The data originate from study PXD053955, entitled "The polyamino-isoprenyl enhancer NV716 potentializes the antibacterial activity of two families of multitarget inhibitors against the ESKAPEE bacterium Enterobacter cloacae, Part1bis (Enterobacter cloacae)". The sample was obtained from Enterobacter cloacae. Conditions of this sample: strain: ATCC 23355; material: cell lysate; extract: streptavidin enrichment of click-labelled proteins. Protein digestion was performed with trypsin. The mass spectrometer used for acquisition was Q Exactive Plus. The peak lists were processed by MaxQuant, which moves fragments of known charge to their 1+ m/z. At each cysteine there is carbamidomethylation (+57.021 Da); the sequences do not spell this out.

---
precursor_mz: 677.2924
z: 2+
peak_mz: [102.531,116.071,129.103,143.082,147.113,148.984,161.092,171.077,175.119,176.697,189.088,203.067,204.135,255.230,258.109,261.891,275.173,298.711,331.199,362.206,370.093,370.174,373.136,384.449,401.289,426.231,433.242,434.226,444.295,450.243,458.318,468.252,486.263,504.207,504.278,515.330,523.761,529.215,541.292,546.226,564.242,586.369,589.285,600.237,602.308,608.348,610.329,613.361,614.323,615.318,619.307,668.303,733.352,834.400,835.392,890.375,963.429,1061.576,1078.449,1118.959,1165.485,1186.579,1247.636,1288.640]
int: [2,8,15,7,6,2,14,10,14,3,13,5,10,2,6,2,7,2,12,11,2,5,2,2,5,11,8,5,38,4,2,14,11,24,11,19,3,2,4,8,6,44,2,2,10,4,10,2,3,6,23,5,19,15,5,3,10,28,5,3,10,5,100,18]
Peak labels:
129.10,y1-H2O
147.11,y1
161.09,a2
171.08,b2-H2O
189.09,b2
204.14,y2
258.11,b3-H2O
275.17,y3
362.21,y4
373.14,b4-H2O
433.24,y5
486.26,y6-H2O
504.28,y6
619.31,y7
733.35,y8
834.40,y9
963.43,y10
1165.49,y12
Hits:
- STSDETNN(+0.98)AASAGK [98%]
Modified residues: deamidation on N8; Calculated mass: 1352.5692 Da; Share of listed intensity explained: 30%; Bonds covered: 11 of 13; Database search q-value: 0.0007; Protein's organism: Enterobacter cloacae